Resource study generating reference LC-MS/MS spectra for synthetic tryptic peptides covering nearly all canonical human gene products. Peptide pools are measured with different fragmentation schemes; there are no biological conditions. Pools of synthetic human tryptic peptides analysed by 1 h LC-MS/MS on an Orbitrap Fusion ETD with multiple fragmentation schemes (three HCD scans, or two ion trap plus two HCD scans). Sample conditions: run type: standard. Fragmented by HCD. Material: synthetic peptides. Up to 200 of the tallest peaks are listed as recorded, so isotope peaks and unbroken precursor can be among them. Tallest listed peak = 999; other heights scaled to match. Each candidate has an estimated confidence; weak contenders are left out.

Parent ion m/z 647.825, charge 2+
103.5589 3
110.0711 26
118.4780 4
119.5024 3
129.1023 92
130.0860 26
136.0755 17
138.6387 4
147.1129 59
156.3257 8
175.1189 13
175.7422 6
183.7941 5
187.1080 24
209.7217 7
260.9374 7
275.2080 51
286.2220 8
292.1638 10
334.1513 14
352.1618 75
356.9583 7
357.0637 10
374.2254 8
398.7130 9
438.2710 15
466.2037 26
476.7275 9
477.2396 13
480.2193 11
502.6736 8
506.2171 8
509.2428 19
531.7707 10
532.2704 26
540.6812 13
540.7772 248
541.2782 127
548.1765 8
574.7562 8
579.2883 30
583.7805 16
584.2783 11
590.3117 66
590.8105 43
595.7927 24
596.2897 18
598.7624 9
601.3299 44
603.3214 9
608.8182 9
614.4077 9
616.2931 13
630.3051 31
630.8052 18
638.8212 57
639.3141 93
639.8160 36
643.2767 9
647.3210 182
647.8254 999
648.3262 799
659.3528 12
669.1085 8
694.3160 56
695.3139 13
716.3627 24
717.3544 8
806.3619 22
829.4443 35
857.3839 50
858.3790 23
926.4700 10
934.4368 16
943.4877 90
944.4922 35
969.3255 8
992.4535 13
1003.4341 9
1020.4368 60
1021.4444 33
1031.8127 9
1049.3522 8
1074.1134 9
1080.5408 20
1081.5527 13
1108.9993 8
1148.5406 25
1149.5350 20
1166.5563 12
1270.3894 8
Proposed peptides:
1. DVHNLDYYKK - very high
Mods: none
Calculated mass: 1293.6354 Da
Explained intensity: 83%
Bonds covered: 9 of 9
Stretches of unproven order: none
Peak labels:
imm(H) 110.0711
y1-H2O 129.1023
y1-NH3 130.0860
imm(Y) 136.0755
y1 147.1129
a2 187.1080
y2 275.2080
internal-YK 292.1638
b3-H2O 334.1513
b3 352.1618
y3 438.2710
b4 466.2037
internal-HNLD 480.2193
y8-H2O^2+ 531.7707
y8^2+ 540.7772
y8^2+ isotope 541.2782
b5 579.2883
y9^2+ 590.3117
y9^2+ isotope 590.8105
y4 601.3299
parent-H2O^2+ 638.8212
parent-NH3^2+ 639.3141
parent-NH3^2+ isotope 639.8160
parent^2+ 647.8254
parent^2+ isotope 648.3262
b6 694.3160
b6 isotope 695.3139
y5 716.3627
y6 829.4443
b7 857.3839
y7-NH3 926.4700
y7 943.4877
y7 isotope 944.4922
a8 992.4535
b8 1020.4368
b8 isotope 1021.4444
y8 1080.5408
y8 isotope 1081.5527
b9 1148.5406
b9 isotope 1149.5350